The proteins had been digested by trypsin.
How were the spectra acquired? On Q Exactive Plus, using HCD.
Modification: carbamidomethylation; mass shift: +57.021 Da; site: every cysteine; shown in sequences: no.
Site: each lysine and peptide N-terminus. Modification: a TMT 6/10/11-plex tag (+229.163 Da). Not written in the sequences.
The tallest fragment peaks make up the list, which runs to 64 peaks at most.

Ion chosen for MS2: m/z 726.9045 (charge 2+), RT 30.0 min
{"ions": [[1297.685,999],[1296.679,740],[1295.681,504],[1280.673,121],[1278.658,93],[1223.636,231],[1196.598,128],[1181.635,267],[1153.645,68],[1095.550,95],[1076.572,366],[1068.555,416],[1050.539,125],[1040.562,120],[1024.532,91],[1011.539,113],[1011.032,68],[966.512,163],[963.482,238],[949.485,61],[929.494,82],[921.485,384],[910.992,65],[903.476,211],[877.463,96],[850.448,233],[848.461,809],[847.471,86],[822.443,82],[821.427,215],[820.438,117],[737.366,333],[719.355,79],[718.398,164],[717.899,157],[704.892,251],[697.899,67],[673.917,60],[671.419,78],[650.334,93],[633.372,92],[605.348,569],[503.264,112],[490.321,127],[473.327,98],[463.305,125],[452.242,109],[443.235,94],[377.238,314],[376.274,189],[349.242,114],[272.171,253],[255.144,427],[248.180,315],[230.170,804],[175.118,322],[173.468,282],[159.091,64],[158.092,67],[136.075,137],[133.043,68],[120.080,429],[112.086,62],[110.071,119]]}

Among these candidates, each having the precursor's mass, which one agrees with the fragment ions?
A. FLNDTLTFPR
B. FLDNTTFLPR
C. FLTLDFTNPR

Choice B (FLDNTTFLPR). Matching b and y ions: 9 for A, 13 for B and 7 for C.

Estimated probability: 99%
Annotated peaks: 848.461: y7 | 230.170: whole tag | 605.348: b3 | 120.080: Imm-F | 255.144: y2-NH3 | 1068.555: b7 | 921.485: b6 | 1076.572: y9 | 175.118: y1 | 377.238: b1 | 1181.635: b8 | 272.171: y2 | 963.482: y8 | 903.476: b6-H2O | 718.398: precursor-H2O++ 13C | 717.899: precursor-H2O++ | 490.321: b2 | 1050.539: b7-H2O | 1040.562: a7 | 820.438: b5 | 349.242: a1 | 633.372: y5 | 1153.645: a8 | 158.092: y1-NH3 | 112.086: Imm-R-NH3